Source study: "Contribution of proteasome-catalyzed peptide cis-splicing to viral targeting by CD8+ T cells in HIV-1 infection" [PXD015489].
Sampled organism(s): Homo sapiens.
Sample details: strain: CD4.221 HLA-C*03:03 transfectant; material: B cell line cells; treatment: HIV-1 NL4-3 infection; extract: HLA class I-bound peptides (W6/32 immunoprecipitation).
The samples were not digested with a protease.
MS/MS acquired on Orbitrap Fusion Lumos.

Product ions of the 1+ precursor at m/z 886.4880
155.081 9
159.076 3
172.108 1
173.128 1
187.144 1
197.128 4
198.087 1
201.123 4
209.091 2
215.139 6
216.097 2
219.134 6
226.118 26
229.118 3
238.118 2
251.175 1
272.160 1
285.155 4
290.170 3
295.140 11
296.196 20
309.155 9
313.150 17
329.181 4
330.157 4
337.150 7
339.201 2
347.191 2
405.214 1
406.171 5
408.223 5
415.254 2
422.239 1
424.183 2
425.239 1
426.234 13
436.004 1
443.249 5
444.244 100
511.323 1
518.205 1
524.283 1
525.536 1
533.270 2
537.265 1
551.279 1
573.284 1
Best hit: LTVEPGASL 99%
PTMs: none
Chemical formula: C39H67N9O14
Mass error: -0.0 ppm
Matched intensity: 70%
Bond coverage: 6 of 8
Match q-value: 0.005
Protein match: Tectonic-3 (TCTN3, Q6NUS6)
Peak identities:
155.081 9 internal PG
159.076 3 internal AS
172.108 1 n/a
173.128 1 n/a
187.144 1 a2
197.128 4 n/a
198.087 1 internal GAS-H2O
201.123 4 y2-H2O
209.091 2 n/a
215.139 6 b2
216.097 2 internal GAS
219.134 6 y2
226.118 26 internal PGA
229.118 3 internal VE
238.118 2 n/a
251.175 1 n/a
272.160 1 y3-H2O
285.155 4 n/a
290.170 3 y3
295.140 11 n/a
296.196 20 n/a
309.155 9 n/a
313.150 17 internal PGAS
329.181 4 y4-H2O
330.157 4 n/a
337.150 7 n/a
339.201 2 n/a
347.191 2 y4
405.214 1 n/a
406.171 5 n/a
408.223 5 n/a
415.254 2 a4
422.239 1 n/a
424.183 2 n/a
425.239 1 b4-H2O
426.234 13 y5-H2O
436.004 1 n/a
443.249 5 b4
444.244 100 y5
511.323 1 n/a
518.205 1 n/a
524.283 1 n/a
525.536 1 n/a
533.270 2 n/a
537.265 1 n/a
551.279 1 n/a
573.284 1 y6